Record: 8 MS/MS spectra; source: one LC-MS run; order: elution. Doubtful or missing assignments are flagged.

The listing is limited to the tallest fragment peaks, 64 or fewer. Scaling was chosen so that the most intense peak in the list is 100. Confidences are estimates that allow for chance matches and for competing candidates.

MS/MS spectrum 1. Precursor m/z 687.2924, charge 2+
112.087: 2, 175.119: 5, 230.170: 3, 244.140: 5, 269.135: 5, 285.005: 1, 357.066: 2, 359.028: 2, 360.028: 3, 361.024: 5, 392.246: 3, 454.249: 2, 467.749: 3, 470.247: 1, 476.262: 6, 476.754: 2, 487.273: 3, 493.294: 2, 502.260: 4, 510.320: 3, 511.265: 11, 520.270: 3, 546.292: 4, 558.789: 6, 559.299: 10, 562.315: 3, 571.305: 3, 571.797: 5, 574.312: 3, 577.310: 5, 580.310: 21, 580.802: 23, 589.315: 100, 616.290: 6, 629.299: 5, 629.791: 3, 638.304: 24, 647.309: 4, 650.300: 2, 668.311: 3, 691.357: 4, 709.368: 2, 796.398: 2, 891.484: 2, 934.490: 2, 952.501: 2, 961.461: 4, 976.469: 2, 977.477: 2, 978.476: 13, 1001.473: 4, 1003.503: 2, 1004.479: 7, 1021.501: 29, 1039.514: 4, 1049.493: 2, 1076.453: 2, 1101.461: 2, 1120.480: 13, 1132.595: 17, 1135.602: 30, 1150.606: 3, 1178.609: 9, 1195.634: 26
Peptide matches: {"[+304.2071]-STS[+79.9663]ESRS[+79.9663]R": "low", "[+304.2071]-STSES[+79.9663]RS[+79.9663]R": "very low"}
Too few site-determining ions to place the modification firmly.
Taxon: Mus musculus | Measured neutral mass: 1372.570 Da
Identified fragments (first sequence):
- 175.119: y1+
- 392.246: b1+
- 493.294: b2+
- 244.140: y2-H3PO4+
- 487.273: y4-H3PO4+
- 562.315: b3-H3PO4+
- 691.357: b4-H3PO4+
- 934.490: b6-H3PO4+
- 467.749: b6-H3PO4++
- 638.304: parent-H3PO4++
- 112.087: R-NH3 immonium

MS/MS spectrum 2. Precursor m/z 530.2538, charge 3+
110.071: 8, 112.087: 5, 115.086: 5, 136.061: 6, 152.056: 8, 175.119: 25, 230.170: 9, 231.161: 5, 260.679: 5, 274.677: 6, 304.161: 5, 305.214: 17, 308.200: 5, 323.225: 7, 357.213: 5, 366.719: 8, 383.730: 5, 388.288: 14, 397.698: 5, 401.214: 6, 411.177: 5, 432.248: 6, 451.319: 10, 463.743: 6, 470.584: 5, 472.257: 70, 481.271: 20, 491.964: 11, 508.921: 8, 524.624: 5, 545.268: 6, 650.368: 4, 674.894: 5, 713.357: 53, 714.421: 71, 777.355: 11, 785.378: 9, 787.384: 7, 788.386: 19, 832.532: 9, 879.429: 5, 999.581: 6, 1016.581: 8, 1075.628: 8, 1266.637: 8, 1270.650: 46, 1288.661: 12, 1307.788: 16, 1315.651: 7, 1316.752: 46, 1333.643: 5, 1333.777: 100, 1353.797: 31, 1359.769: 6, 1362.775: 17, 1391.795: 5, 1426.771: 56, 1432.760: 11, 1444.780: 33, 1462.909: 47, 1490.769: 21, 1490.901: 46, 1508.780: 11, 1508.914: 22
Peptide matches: {"[+304.2071]-RSPS[+79.9663]PAAM[+15.9949]SER": "low", "[+304.2071]-RSPSPAAM[+15.9949]S[+79.9663]ER": "very low", "[+304.2071]-RS[+79.9663]PSPAAM[+15.9949]SER": "very low"}
Too few site-determining ions to place the modification firmly.
Taxon: Mus musculus | Measured neutral mass: 1587.740 Da
Identified fragments (first sequence):
- 175.119: y1+
- 304.161: y2+
- 777.355: y7+
- 231.161: b1++
- 274.677: b2++
- 545.268: y5-CH4SO+
- 713.357: y7-CH4SO+
- 714.421: b4-H3PO4+
- 397.698: b4-H2O++
- 508.921: parent-CH4SO+++
- 112.087: R-NH3 immonium
- 305.214: tag ion

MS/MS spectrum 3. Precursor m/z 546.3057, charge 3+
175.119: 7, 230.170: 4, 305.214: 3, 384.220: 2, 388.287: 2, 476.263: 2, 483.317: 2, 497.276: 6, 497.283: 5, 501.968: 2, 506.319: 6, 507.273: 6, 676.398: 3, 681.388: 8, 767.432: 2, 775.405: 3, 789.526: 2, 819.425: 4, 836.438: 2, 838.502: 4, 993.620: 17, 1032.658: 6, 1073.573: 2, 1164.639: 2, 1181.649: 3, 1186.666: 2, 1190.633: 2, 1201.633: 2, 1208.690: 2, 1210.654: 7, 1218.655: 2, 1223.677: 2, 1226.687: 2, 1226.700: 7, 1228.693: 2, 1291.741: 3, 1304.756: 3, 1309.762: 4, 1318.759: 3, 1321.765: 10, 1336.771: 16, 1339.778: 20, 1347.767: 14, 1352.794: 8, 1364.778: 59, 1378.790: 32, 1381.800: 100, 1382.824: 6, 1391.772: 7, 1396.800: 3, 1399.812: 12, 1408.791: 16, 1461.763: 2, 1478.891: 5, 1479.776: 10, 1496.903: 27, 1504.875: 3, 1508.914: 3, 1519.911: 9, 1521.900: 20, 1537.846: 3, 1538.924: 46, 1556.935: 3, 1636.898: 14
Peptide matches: {"[+304.2071]-SDRSS[+79.9663]LK[+304.2071]R": "low", "[+304.2071]-SDRS[+79.9663]SLK[+304.2071]R": "very low"}
Too few site-determining ions to place the modification firmly.
Taxon: Mus musculus | Measured neutral mass: 1635.895 Da
Identified fragments (first sequence):
- 175.119: y1+
- 507.273: b2+
- 789.526: y4-H3PO4+
- 1032.658: y6-H3PO4+
- 819.425: b5-H3PO4+
- 1636.898: parent+
- 305.214: tag ion

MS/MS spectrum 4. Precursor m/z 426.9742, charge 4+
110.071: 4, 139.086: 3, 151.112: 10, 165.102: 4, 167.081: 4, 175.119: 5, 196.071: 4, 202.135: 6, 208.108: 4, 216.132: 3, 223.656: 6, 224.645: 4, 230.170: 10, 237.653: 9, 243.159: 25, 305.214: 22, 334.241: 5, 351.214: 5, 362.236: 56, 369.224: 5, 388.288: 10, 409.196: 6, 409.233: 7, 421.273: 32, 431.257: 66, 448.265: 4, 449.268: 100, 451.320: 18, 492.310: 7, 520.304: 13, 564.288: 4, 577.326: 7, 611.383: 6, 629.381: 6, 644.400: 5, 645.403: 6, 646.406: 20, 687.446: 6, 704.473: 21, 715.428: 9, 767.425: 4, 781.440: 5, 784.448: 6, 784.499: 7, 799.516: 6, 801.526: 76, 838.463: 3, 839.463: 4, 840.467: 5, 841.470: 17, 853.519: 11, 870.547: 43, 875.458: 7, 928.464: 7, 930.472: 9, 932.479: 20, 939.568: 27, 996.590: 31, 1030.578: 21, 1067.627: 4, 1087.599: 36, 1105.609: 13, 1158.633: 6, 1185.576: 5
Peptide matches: {"[+304.2071]-GSAGC[+57.0215]S[+79.9663]PPRK[+304.2071]": "very high"}
Error: +0.1 ppm | Taxon: Mus musculus | Measured neutral mass: 1703.868 Da
Identified fragments:
- 451.320: y1+
- 704.473: y3+
- 801.526: y4+
- 1185.576: y7+
- 362.236: b1+
- 449.268: b2+
- 520.304: b3+
- 577.326: b4+
- 687.446: y3-NH3+
- 784.499: y4-NH3+
- 870.547: y5-H3PO4+
- 1030.578: y6-H3PO4+
- 1087.599: y7-H3PO4+
- 1158.633: y8-H3PO4+
- 431.257: b2-H2O+
- 334.241: a1+
- 421.273: a2+
- 492.310: a3+
- 351.214: int PPR
- 305.214: tag ion

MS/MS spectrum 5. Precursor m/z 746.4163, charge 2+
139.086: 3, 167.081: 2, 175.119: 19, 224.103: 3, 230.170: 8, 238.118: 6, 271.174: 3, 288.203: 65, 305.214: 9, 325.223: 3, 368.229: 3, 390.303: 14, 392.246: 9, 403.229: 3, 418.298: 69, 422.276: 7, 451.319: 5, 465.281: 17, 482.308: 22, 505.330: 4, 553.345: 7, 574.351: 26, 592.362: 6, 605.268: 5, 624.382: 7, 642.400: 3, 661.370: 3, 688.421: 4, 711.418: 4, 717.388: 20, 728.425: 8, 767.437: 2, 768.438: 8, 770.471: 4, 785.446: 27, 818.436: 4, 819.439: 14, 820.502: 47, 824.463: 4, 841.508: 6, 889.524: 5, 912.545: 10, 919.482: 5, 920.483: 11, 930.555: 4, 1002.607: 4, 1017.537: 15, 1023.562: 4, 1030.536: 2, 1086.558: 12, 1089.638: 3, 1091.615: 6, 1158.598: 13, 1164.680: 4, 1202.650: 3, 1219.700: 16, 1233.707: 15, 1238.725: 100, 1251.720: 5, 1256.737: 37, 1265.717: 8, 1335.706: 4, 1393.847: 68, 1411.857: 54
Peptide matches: {"[+304.2071]-SLS[+79.9663]PVAAPPLR": "very high"}
Error: -0.1 ppm | Taxon: Mus musculus | Measured neutral mass: 1490.818 Da
Identified fragments:
- 175.119: y1+
- 288.203: y2+
- 482.308: y4+
- 553.345: y5+
- 624.382: y6+
- 820.502: y8+
- 392.246: b1+
- 505.330: b2+
- 271.174: y2-NH3+
- 368.229: y3-NH3+
- 465.281: y4-NH3+
- 889.524: y9-H3PO4+
- 1002.607: y10-H3PO4+
- 574.351: b3-H3PO4+
- 770.471: b5-H3PO4+
- 841.508: b6-H3PO4+
- 912.545: b7-H3PO4+
- 305.214: tag ion

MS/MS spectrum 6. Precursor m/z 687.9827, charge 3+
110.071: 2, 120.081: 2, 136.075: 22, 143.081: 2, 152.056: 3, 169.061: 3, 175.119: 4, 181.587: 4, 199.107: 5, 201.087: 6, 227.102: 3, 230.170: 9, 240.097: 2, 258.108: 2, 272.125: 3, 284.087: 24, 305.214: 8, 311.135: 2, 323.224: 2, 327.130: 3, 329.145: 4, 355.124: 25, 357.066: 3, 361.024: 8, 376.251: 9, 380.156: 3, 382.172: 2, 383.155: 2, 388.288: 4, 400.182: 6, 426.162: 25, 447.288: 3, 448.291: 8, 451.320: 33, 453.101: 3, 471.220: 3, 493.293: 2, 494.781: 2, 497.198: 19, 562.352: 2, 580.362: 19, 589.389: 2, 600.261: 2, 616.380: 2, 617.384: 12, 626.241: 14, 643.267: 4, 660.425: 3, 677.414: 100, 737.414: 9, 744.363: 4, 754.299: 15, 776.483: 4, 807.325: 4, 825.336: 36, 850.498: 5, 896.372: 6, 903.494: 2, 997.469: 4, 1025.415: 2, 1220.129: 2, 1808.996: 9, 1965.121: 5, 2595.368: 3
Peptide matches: {"[+42.0106]-S[+79.9663]GDAAAEQAAEYVPEK[+304.2071]": "very high"}
Error: -0.1 ppm | Taxon: Mus musculus | Measured neutral mass: 2060.926 Da
Identified fragments:
- 451.320: y1+
- 580.362: y2+
- 677.414: y3+
- 776.483: y4+
- 453.101: b4+
- 562.352: y2-H2O+
- 169.061: b2-H3PO4+
- 284.087: b3-H3PO4+
- 355.124: b4-H3PO4+
- 426.162: b5-H3PO4+
- 497.198: b6-H3PO4+
- 626.241: b7-H3PO4+
- 754.299: b8-H3PO4+
- 825.336: b9-H3PO4+
- 896.372: b10-H3PO4+
- 1025.415: b11-H3PO4+
- 143.081: int AA
- 199.107: int PE-CO
- 201.087: int AE
- 227.102: int PE
- 240.097: int EQ-H2O
- 258.108: int EQ
- 272.125: int AAE
- 311.135: int AEQ-H2O
- 329.145: int AEQ
- 400.182: int AAEQ
- 136.075: Y immonium
- 305.214: tag ion

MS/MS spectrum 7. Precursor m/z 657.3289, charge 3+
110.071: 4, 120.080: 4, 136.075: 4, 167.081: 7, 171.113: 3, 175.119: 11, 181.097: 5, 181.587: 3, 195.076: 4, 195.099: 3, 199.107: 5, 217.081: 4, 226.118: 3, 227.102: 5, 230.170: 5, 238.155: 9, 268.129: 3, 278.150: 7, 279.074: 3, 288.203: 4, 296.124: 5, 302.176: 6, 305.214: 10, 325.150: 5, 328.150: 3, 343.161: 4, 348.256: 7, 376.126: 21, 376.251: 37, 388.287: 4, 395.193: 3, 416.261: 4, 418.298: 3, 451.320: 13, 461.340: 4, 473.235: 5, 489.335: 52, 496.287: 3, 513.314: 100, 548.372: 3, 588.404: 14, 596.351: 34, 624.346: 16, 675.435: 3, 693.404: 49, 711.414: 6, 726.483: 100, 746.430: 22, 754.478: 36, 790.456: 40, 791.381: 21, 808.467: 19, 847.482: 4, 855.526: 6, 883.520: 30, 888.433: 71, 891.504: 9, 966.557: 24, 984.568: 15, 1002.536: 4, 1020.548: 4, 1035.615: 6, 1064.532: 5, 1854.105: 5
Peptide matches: {"[+304.2071]-ALVS[+79.9663]PETPPT[+79.9663]PGALR": "very high"}
Error: +0.1 ppm | Taxon: Mus musculus | Measured neutral mass: 1968.965 Da
Identified fragments:
- 175.119: y1+
- 288.203: y2+
- 416.261: y4+
- 513.314: y5+
- 791.381: y7+
- 888.433: y8+
- 376.251: b1+
- 489.335: b2+
- 588.404: b3+
- 496.287: y5-NH3+
- 596.351: y6-H3PO4+
- 693.404: y7-H3PO4+
- 790.456: y8-H3PO4+
- 891.504: y9-H3PO4+
- 1020.548: y10-H3PO4+
- 754.478: b5-H3PO4+
- 883.520: b6-H3PO4+
- 984.568: b7-H3PO4+
- 1064.532: b7-H2O+
- 348.256: a1+
- 461.340: a2+
- 171.113: int TP-CO
- 181.097: int TP-H2O
- 199.107: int TP
- 226.118: int PGA
- 227.102: int PE
- 279.074: int PT[+79.9663]
- 328.150: int PET
- 376.126: int PPT[+79.9663]
- 305.214: tag ion

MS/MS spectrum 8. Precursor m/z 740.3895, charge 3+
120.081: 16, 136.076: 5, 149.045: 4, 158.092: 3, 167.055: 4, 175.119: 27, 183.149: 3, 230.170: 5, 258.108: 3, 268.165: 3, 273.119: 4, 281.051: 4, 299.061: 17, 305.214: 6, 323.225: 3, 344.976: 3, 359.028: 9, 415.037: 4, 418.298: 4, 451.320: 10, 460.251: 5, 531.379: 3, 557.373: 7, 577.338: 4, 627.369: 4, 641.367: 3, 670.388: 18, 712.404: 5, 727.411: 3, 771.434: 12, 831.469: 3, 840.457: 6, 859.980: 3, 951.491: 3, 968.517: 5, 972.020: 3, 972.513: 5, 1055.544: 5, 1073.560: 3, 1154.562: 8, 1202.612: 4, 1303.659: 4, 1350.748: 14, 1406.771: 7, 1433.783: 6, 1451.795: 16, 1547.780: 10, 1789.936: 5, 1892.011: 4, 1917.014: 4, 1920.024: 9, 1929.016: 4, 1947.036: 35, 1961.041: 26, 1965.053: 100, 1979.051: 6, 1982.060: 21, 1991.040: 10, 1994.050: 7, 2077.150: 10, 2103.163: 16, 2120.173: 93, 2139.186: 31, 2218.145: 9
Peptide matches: {"[+304.2071]-LRPFTFSQS[+79.9663]TPIGLDR": "high"}
Error: -0.2 ppm | Taxon: Mus musculus | Measured neutral mass: 2218.147 Da
Identified fragments:
- 175.119: y1+
- 460.251: y4+
- 670.388: y6+
- 771.434: y7+
- 418.298: b1+
- 577.338: b7++
- 641.367: b8++
- 158.092: y1-NH3+
- 273.119: y2-NH3+
- 840.457: y8-H3PO4+
- 968.517: y9-H3PO4+
- 1055.544: y10-H3PO4+
- 1202.612: y11-H3PO4+
- 1303.659: y12-H3PO4+
- 1547.780: y14-H3PO4+
- 557.373: b2-NH3+
- 1350.748: b9-H3PO4+
- 1451.795: b10-H3PO4+
- 831.469: b12-H3PO4++
- 859.980: b13-H3PO4++
- 268.165: int PIG
- 120.081: F immonium
- 305.214: tag ion

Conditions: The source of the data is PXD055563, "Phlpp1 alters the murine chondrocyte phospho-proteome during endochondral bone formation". Sample from Mus musculus. The digesting enzyme was trypsin. Instrument for these spectra: Orbitrap Fusion Lumos.